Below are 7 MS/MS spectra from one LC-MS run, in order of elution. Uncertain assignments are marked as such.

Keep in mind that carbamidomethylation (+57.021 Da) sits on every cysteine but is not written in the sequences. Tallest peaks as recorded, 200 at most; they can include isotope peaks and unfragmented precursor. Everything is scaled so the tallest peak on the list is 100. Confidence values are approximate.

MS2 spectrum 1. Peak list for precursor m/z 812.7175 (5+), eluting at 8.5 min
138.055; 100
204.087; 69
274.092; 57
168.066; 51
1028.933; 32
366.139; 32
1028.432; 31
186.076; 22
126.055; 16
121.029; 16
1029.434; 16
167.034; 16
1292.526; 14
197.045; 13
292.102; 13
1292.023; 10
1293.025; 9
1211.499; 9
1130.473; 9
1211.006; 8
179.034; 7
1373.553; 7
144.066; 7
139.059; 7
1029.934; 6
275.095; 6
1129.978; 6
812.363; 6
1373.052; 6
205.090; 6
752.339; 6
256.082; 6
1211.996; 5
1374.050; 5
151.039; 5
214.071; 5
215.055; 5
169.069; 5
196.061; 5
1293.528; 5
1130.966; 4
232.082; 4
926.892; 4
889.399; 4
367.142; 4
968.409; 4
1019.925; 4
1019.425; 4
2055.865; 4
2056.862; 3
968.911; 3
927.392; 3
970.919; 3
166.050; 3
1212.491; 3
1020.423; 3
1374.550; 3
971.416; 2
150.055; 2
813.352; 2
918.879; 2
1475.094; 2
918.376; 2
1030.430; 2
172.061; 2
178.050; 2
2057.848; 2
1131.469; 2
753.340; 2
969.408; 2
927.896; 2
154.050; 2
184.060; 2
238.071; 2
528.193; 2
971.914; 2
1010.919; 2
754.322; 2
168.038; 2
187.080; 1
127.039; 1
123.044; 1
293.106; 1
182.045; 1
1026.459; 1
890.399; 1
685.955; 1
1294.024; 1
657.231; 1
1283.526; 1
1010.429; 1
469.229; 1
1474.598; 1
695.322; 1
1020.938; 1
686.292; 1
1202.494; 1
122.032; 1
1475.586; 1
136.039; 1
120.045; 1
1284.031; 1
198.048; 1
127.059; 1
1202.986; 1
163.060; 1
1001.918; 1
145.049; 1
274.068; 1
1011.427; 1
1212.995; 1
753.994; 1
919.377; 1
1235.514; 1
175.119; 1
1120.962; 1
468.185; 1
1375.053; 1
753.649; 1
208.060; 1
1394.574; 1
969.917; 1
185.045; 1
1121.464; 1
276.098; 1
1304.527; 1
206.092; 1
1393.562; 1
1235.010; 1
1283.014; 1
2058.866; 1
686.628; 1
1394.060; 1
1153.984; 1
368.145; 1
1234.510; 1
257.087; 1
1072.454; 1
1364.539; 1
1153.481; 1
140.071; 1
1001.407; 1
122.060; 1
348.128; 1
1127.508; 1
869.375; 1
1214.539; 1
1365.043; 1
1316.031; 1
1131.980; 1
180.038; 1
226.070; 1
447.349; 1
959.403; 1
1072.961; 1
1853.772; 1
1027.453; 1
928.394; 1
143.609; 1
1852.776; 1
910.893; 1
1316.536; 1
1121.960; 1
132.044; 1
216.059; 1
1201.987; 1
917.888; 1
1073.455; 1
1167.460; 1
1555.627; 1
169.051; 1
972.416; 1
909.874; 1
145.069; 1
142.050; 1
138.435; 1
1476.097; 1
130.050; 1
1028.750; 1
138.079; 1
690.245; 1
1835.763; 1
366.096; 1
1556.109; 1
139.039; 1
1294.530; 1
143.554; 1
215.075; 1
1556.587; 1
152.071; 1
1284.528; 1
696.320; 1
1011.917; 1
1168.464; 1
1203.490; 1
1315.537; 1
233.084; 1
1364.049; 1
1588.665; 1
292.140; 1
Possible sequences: no peptide assigned

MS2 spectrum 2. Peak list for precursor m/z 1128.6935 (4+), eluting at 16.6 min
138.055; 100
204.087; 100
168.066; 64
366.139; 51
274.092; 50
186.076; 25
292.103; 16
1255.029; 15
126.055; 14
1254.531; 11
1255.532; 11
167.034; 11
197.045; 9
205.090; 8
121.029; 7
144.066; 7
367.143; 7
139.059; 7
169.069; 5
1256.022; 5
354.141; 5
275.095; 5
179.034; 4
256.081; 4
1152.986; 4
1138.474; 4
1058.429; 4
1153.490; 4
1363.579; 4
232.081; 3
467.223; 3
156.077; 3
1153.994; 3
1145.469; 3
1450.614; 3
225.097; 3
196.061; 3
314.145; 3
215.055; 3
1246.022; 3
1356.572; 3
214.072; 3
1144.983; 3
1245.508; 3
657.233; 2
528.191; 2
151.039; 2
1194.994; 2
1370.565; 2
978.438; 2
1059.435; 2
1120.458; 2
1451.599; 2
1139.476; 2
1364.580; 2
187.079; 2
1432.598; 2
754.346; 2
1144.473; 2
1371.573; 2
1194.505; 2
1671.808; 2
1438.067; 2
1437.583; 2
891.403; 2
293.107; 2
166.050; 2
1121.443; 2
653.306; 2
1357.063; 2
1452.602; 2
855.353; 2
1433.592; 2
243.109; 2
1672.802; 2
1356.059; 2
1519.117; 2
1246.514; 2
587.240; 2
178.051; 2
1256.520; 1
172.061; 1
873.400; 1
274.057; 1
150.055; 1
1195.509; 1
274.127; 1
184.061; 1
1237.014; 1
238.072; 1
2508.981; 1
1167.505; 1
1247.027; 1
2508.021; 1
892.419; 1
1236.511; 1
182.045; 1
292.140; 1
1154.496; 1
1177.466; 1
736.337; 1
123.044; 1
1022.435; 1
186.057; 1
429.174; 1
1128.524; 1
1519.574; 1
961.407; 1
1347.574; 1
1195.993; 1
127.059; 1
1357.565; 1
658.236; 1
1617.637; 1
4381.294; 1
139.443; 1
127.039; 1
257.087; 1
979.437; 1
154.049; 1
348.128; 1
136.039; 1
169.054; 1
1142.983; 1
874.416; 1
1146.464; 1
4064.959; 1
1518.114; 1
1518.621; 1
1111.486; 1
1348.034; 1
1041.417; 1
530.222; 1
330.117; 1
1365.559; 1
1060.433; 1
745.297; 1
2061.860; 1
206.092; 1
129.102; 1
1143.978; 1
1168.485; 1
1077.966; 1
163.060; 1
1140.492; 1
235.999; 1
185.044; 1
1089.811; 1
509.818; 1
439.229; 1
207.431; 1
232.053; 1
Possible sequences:
- SHEIWTHSCPQSPGN[+2204.7724]GTDASH with an M+2 precursor [90%]
Chemical formula: C179H273N37O96S | Calculated mass: 4508.7339 Da
Fragment ions:
138.055 oxonium HexNAc fragment
204.087 oxonium HexNAc
168.066 oxonium HexNAc-2H2O
366.139 oxonium HexHexNAc
274.092 oxonium NeuAc-H2O
186.076 oxonium HexNAc-H2O
292.103 oxonium NeuAc
1255.029 Y1^2+i
1254.531 Y1^2
1255.532 Y1^2+2i
205.090 oxonium HexNAc+i
144.066 oxonium HexNAc fragment
367.143 oxonium HexHexNAc+i
139.059 oxonium HexNAc fragment+i
169.069 oxonium HexNAc-2H2O+i
354.141 b3
275.095 oxonium NeuAc-H2O+i
1152.986 Y0^2
1138.474 b9
1153.490 Y0^2+i
1363.579 b11
467.223 b4
156.077 y1
1153.994 Y0^2+2i
1450.614 b12
225.097 b2
314.145 y3
1356.572 Y2^2+i
657.233 oxonium HexHexNAcNeuAc
528.191 oxonium Hex2HexNAc
978.438 b8
1120.458 b9-H2O
1139.476 b9+i
1364.580 b11+i
187.079 oxonium HexNAc-H2O+i
1432.598 b12-H2O
754.346 b6
891.403 b7
293.107 oxonium NeuAc+i
653.306 b5
1357.063 Y2^2+2i
855.353 y9
1433.592 b12-H2O+i
243.109 y2
1356.059 Y2^2
587.240 y6
1154.496 Y0^2+3i
1357.565 Y2^2+3i
658.236 oxonium HexHexNAcNeuAc+i
979.437 b8+i
206.092 oxonium HexNAc+2i
439.229 a4

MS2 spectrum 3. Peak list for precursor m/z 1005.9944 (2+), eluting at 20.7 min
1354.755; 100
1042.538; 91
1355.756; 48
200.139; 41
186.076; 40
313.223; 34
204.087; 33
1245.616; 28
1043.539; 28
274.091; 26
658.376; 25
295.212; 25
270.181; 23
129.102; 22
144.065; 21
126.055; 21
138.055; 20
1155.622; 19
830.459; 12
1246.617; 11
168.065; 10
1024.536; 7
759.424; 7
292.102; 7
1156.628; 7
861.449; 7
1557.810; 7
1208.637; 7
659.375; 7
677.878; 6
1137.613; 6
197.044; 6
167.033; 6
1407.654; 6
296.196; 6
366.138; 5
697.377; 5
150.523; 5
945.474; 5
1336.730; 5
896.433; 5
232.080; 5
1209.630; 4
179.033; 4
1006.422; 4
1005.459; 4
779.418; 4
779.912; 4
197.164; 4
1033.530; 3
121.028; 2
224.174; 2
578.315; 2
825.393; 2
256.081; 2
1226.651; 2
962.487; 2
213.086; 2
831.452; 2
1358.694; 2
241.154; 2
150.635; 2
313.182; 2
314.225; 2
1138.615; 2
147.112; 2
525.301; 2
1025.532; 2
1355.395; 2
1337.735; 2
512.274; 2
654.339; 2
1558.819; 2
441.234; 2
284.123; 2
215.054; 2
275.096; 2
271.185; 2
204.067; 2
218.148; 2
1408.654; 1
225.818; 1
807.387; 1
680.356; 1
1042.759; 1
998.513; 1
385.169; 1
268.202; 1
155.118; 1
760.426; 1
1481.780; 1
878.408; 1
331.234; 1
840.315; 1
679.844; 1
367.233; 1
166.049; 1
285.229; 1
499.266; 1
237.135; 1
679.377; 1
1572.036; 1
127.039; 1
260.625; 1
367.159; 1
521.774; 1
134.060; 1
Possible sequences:
- AKLPDATPTELAK plus O-linked sugar of composition HexNAc1Hex1NeuAc1 (+656.228 Da), site not determined [90%]
Fragment ions:
1354.755 Y0
1042.538 y10
1355.756 Y0+i
200.139 b2
186.076 oxonium HexNAc-H2O
313.223 b3
204.087 oxonium HexNAc
1043.539 y10+i
274.091 oxonium NeuAc-H2O
658.376 y6
295.212 b3-H2O
129.102 y1-H2O
144.065 oxonium HexNAc fragment
138.055 oxonium HexNAc fragment
1155.622 y11
830.459 y8
168.065 oxonium HexNAc-2H2O
1024.536 b10
759.424 y7
292.102 oxonium NeuAc
1156.628 y11+i
659.375 y6+i
677.878 Y0^2
1137.613 b11
296.196 b3-NH3
366.138 oxonium HexHexNAc
779.418 Y1^2
578.315 y11^2
213.086 internal PD
314.225 b3+i
1138.615 b11+i
147.112 y1
525.301 b5
1025.532 b10+i
512.274 internal PTELA
441.234 internal PTEL
284.123 internal PDA
275.096 oxonium NeuAc-H2O+i
218.148 y2
680.356 b7-NH3
385.169 internal PDAT
760.426 y7+i
331.234 y3
285.229 a3
679.377 b7-H2O

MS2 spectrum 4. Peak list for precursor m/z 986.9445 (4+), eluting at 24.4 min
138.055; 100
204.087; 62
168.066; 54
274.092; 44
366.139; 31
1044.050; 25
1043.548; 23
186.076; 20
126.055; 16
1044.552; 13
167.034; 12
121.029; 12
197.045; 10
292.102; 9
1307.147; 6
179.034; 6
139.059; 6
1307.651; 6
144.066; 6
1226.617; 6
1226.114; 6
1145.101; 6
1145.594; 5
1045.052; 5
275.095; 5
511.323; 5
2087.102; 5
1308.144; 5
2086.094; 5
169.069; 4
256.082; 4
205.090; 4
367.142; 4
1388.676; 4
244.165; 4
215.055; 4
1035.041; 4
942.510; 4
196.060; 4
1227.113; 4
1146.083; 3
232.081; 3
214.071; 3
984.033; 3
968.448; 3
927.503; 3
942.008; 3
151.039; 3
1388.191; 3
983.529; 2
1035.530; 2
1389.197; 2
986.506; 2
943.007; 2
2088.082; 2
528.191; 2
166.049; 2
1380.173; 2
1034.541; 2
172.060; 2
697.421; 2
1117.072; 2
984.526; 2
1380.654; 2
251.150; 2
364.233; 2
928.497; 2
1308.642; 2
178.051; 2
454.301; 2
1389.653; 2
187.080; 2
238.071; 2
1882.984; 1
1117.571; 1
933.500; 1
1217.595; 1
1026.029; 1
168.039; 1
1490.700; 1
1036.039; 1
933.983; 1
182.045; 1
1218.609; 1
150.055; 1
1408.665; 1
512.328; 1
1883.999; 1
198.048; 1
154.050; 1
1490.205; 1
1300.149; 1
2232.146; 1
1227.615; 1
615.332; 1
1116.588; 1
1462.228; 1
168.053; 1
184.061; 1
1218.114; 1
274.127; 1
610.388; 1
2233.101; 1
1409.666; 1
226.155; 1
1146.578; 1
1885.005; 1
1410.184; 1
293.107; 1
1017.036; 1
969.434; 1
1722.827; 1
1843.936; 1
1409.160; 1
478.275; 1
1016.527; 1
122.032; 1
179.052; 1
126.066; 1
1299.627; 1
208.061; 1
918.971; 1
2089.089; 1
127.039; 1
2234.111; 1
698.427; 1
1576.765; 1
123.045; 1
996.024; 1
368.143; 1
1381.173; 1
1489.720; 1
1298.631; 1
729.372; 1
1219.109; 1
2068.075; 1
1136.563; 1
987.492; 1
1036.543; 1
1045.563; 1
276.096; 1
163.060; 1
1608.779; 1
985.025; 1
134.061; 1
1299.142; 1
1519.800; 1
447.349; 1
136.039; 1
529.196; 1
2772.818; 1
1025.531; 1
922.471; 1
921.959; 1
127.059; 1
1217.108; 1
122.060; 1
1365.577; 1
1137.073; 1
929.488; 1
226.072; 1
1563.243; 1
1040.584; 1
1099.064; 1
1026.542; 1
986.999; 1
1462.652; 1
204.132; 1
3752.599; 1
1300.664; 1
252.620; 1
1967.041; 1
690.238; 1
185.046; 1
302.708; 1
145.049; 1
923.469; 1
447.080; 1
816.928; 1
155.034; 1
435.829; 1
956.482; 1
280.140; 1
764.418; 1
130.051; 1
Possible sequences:
- LHINHNN[+2059.7349]LTESVGPLPK with an M+2 precursor [90%]
Chemical formula: C162H264N30O82 | Calculated mass: 3941.7410 Da
Fragment ions:
138.055 oxonium HexNAc fragment
204.087 oxonium HexNAc
168.066 oxonium HexNAc-2H2O
274.092 oxonium NeuAc-H2O
366.139 oxonium HexHexNAc
1044.050 Y1^2+i
1043.548 Y1^2
186.076 oxonium HexNAc-H2O
1044.552 Y1^2+2i
292.102 oxonium NeuAc
1307.147 Y4^2
139.059 oxonium HexNAc fragment+i
1307.651 Y4^2+i
144.066 oxonium HexNAc fragment
1226.617 Y3^2+i
1226.114 Y3^2
1045.052 Y1^2+3i
275.095 oxonium NeuAc-H2O+i
511.323 y5
2087.102 Y1+i
1308.144 Y4^2+2i
2086.094 Y1
169.069 oxonium HexNAc-2H2O+i
205.090 oxonium HexNAc+i
367.142 oxonium HexHexNAc+i
244.165 y2
942.510 Y0^2+i
1227.113 Y3^2+2i
927.503 y9
942.008 Y0^2
943.007 Y0^2+2i
528.191 oxonium Hex2HexNAc
697.421 y7
251.150 b2
364.233 b3
1308.642 Y4^2+3i
454.301 y4
187.080 oxonium HexNAc-H2O+i
512.328 y5+i
2232.146 Y1+Fuc
1227.615 Y3^2+3i
615.332 b5
226.155 y2-H2O
293.107 oxonium NeuAc+i
698.427 y7+i
368.143 oxonium HexHexNAc+2i
276.096 oxonium NeuAc-H2O+2i
529.196 oxonium Hex2HexNAc+i

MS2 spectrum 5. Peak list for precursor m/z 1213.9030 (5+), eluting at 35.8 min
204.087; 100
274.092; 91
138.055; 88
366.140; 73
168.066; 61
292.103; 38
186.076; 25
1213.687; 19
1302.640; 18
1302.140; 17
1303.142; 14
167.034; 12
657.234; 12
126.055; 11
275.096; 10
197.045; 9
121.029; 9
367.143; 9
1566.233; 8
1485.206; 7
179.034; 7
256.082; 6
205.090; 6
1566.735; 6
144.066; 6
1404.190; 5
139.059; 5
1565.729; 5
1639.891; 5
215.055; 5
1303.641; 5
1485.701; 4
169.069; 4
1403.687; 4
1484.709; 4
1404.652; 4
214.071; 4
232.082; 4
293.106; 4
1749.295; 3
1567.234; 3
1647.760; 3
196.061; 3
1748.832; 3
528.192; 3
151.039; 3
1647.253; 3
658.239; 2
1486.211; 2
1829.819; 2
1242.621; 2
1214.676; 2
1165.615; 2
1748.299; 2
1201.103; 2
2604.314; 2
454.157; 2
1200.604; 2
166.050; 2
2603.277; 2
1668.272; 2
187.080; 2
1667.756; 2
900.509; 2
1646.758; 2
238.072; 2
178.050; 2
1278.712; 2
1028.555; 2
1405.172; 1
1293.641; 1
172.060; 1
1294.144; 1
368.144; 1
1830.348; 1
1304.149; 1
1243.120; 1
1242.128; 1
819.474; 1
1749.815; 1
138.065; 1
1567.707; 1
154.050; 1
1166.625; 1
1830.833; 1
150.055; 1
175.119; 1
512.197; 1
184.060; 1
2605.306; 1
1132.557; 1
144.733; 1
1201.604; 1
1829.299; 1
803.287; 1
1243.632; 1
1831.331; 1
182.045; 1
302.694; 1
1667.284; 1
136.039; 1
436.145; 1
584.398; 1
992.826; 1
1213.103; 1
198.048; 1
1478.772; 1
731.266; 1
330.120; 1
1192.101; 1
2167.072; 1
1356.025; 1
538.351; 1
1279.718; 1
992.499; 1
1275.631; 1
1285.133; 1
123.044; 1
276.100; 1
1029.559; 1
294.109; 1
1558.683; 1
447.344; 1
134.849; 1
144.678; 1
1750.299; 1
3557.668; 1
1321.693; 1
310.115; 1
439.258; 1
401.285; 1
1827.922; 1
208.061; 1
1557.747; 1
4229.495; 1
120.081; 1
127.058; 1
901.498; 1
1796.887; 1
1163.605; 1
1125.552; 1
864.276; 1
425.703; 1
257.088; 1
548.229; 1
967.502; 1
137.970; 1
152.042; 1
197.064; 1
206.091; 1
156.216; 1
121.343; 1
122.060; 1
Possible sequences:
- FNLTETSEAEIHQSFQHLLR plus an N-glycan near 3664 Da; its composition is open, taking the precursor as the M+1 isotope peak [90%]
Fragment ions:
204.087 oxonium HexNAc
274.092 oxonium NeuAc-H2O
138.055 oxonium HexNAc fragment
366.140 oxonium HexHexNAc
168.066 oxonium HexNAc-2H2O
292.103 oxonium NeuAc
186.076 oxonium HexNAc-H2O
1302.640 Y1^2+i
1302.140 Y1^2
1303.142 Y1^2+2i
657.234 oxonium HexHexNAcNeuAc
275.096 oxonium NeuAc-H2O+i
367.143 oxonium HexHexNAc+i
1566.233 Y4^2+i
1485.206 Y3^2+i
205.090 oxonium HexNAc+i
1566.735 Y4^2+2i
144.066 oxonium HexNAc fragment
1404.190 Y2^2+i
139.059 oxonium HexNAc fragment+i
1565.729 Y4^2
1303.641 Y1^2+3i
1485.701 Y3^2+2i
169.069 oxonium HexNAc-2H2O+i
1403.687 Y2^2
1484.709 Y3^2
293.106 oxonium NeuAc+i
1567.234 Y4^2+3i
1647.760 Y5^2+2i
528.192 oxonium Hex2HexNAc
1647.253 Y5^2+i
658.239 oxonium HexHexNAcNeuAc+i
1486.211 Y3^2+3i
1165.615 y9
1201.103 Y0^2+i
1200.604 Y0^2
2603.277 Y1
187.080 oxonium HexNAc-H2O+i
900.509 y7
1646.758 Y5^2
1278.712 y10
1028.555 y8
368.144 oxonium HexHexNAc+2i
1166.625 y9+i
1201.604 Y0^2+2i
1279.718 y10+i
276.100 oxonium NeuAc-H2O+2i
1029.559 y8+i
294.109 oxonium NeuAc+2i
206.091 oxonium HexNAc+2i

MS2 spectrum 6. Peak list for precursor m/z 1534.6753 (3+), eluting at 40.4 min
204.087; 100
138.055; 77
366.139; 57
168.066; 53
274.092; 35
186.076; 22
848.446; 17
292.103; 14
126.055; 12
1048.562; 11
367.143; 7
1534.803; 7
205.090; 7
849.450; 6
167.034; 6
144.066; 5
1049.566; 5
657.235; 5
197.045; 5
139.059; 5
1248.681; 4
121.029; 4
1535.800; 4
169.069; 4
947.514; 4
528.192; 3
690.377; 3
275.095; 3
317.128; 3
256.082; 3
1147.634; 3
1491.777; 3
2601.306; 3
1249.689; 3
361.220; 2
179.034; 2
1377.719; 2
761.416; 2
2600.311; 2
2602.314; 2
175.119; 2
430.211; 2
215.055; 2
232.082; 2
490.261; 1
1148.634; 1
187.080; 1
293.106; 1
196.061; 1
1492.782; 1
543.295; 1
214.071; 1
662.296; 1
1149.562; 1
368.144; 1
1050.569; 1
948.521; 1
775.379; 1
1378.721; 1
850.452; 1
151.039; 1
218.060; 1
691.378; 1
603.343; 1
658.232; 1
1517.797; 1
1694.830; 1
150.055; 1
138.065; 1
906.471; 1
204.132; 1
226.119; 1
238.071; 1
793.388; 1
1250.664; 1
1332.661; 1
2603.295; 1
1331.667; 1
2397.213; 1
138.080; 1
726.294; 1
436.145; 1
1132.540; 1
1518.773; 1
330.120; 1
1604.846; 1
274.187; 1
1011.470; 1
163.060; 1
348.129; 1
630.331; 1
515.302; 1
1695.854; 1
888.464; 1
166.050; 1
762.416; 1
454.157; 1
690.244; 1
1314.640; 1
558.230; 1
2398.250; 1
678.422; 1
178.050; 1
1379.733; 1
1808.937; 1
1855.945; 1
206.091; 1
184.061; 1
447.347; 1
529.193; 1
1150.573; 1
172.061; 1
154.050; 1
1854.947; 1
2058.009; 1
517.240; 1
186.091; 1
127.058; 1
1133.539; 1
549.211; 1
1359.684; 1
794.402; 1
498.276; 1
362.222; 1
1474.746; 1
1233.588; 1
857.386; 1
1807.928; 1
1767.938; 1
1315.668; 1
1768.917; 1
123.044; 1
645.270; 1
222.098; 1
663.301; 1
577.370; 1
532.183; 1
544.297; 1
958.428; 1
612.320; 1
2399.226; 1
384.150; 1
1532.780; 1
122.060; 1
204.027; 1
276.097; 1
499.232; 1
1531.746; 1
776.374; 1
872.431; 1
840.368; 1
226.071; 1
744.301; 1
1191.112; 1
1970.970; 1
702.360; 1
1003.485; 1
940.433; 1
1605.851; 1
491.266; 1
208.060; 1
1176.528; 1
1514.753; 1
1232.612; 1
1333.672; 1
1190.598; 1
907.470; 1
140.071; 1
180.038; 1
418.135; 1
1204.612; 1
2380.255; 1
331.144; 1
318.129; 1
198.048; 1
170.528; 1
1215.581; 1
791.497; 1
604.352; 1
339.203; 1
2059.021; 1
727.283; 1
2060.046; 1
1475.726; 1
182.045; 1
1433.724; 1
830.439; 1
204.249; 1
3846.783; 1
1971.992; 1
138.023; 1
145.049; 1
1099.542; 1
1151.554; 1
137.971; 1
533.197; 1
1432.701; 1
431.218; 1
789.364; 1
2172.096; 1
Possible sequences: no peptide assigned

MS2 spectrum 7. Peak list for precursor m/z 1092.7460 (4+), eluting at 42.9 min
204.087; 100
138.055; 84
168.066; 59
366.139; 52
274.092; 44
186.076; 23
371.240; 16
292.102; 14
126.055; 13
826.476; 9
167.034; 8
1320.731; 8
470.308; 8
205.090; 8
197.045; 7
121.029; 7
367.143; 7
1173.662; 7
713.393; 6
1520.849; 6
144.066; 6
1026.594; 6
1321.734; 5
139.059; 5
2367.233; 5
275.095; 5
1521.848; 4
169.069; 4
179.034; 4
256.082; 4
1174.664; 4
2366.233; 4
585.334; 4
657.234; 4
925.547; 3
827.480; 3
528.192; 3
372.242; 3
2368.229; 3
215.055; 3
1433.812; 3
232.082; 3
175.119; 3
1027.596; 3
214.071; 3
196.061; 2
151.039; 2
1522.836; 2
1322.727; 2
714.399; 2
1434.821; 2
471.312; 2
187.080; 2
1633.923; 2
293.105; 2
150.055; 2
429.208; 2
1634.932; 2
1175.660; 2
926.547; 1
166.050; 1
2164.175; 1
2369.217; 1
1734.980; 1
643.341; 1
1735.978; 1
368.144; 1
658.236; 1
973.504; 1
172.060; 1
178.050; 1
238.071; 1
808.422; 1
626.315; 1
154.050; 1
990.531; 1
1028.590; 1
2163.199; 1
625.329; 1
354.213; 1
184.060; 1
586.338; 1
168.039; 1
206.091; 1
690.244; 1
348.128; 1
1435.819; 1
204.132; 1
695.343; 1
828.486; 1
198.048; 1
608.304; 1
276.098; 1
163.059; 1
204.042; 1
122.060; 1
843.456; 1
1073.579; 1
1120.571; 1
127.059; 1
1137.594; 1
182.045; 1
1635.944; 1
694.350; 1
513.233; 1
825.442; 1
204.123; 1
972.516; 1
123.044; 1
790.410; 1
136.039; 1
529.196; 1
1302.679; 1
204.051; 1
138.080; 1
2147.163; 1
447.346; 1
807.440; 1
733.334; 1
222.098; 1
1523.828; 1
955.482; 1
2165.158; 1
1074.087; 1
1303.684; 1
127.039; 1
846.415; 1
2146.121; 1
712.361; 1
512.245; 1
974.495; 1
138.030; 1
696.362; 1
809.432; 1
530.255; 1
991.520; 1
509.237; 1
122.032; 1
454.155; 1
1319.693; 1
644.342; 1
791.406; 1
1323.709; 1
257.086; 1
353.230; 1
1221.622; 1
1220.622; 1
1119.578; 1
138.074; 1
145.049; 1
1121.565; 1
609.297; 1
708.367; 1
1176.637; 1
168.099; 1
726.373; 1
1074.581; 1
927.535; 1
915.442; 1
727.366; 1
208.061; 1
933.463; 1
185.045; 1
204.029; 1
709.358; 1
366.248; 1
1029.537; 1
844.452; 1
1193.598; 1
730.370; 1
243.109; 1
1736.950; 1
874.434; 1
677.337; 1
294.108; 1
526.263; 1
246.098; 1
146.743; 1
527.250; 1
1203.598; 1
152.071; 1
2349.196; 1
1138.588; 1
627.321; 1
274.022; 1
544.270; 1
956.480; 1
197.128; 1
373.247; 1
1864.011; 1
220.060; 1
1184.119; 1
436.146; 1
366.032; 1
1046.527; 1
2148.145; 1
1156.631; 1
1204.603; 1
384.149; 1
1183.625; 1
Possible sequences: not identified

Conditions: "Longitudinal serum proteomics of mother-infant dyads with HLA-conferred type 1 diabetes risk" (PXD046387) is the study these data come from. The biological source of the sample is Homo sapiens. Serum diluted in 8 M urea, reduced (DTT), alkylated (IAA), trypsin digested, SepPak desalted; 500 ng on EASY-nLC 1200 with 40 cm C18 column, Q Exactive HF, data-dependent top-15 HCD. Experimental condition: material: serum; clinical group: HLA-conferred type 1 diabetes risk. Protein digestion was performed with trypsin. Measured on Q Exactive HF (HCD).